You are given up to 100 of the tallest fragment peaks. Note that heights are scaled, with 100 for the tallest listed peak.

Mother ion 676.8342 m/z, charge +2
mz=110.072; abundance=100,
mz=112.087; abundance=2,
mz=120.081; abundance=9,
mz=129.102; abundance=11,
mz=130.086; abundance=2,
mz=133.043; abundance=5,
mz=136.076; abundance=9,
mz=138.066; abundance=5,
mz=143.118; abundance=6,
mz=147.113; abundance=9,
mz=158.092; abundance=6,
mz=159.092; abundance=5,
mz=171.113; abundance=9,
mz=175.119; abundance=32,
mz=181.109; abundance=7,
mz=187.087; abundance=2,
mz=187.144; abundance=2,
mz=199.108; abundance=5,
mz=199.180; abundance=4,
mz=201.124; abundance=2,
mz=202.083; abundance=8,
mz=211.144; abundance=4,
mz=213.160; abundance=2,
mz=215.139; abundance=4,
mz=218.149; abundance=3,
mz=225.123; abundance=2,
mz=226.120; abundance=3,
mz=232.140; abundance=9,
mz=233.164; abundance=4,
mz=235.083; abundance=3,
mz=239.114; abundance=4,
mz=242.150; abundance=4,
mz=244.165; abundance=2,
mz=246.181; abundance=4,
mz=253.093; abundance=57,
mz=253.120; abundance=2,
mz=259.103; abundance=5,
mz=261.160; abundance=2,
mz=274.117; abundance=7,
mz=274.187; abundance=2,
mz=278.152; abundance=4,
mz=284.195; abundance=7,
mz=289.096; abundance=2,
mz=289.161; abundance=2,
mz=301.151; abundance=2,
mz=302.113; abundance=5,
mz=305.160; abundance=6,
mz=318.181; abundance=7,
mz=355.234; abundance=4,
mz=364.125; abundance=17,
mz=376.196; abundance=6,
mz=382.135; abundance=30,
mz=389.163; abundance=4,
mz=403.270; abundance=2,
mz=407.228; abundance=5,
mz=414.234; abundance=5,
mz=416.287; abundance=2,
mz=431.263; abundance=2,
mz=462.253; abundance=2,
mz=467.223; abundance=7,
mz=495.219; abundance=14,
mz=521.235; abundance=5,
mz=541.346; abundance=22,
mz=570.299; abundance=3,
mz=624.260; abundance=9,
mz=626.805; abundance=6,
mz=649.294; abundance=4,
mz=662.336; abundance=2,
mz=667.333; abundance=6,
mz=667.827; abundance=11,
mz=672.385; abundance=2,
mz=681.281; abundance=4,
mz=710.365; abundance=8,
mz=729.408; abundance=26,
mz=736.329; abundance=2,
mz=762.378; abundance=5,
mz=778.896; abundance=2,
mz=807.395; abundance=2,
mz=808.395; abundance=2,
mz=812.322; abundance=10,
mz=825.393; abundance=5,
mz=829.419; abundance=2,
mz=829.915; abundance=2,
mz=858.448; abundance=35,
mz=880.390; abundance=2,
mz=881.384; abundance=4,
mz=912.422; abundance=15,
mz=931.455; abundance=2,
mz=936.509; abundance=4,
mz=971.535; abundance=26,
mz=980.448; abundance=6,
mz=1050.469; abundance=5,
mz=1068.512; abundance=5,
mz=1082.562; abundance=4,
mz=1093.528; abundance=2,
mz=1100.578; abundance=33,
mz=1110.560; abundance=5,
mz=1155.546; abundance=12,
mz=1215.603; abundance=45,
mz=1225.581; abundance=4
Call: HDEIEGMPLVGR
Est. probability: 0.99
Alternatives: none found
Precursor error: -1.2 ppm | Explained intensity: 60% | Source protein: DNA-binding transcriptional regulator NtrC (ntrC, A0A3G8M5N9) | Position in protein: 131-142 | Residues the ladder does not order: P8-V10
Interpreted peaks: 110.07 = imm(H); 112.09 = imm(R-NH3); 158.09 = y1-NH3; 175.12 = y1; 211.14 = internal PL; 213.16 = internal LV; 232.14 = y2; 235.08 = b2-H2O; 253.09 = b2; 364.13 = b3-H2O; 382.14 = b3; 467.22 = a4; 495.22 = b4; 541.35 = y5; 624.26 = b5; 667.83 = precursor-H2O++; 672.39 = y6; 681.28 = b6; 729.41 = y7; 812.32 = b7; 858.45 = y8; 971.54 = y9; 1082.56 = y10-H2O; 1100.58 = y10; 1215.60 = y11
Likely co-fragmented peptide: TPSGVSYMLENR/2 at m/z 677.33, with 199.11 = b2; 289.16 = y2; 825.39 = y6; 912.42 = y7; 1068.51 = y9; 1155.55 = y10

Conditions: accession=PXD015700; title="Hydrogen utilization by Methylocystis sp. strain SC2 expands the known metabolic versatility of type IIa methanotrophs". The specimen is from Methylocystis hydrogenophila. Proteolytic enzyme: trypsin. Instrument used: Q Exactive.